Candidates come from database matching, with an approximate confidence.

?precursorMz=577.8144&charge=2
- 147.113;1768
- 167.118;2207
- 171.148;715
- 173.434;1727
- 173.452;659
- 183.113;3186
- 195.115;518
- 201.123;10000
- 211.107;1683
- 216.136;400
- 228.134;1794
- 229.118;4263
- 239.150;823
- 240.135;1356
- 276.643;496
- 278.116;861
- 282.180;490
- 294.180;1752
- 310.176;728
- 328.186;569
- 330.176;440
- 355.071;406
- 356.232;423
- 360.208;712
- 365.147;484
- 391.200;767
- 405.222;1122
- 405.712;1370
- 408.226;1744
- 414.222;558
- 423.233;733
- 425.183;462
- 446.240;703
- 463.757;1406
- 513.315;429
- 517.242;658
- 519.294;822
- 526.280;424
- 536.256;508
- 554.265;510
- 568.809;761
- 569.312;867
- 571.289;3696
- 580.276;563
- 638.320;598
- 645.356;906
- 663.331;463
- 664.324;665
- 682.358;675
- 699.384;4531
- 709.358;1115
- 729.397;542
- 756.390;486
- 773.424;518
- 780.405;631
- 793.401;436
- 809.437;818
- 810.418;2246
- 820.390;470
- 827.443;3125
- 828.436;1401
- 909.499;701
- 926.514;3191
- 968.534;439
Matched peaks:
147.113	y1
201.123	a2
211.107	b2-H2O
228.134	internal VQ
229.118	b2
278.116	internal YN
294.180	y2
310.176	b3-H2O
328.186	b3
356.232	internal VQK
391.200	y3-NH3
405.712	y6-NH3(2+)
408.226	y3
414.222	y6(2+)
425.183	internal YNF
463.757	y7(2+)
519.294	internal VQKY
554.265	y4-NH3
568.809	p-H2O(2+)
569.312	p-H2O(2+) 13C
571.289	y4
682.358	y5-NH3
699.384	y5
729.397	b6-H2O
810.418	y6-NH3
827.443	y6
909.499	y7-NH3
926.514	y7
Peptide: EVVQKYNFK
Confidence: high
PTMs: none
Chemical formula: C54H83N13O15
Calculated mass: 1153.6132 Da
Error: +0.9 ppm
Explained intensity: 64%
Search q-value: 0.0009
Source protein: Ribosomal RNA small subunit methyltransferase A (rsmA, Q181C1)
Organism: Clostridioides difficile
Precursor neutral mass: 1153.614 Da

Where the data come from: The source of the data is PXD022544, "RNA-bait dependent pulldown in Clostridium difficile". Sampled organism(s): Clostridioides difficile 630. Conditions of this sample: strain: 630; material: cell lysate; extract: RNA-bait pull-down eluate (streptavidin beads). Proteins were proteolysed with trypsin. Mass spectrometer Orbitrap Fusion, fragmentation HCD.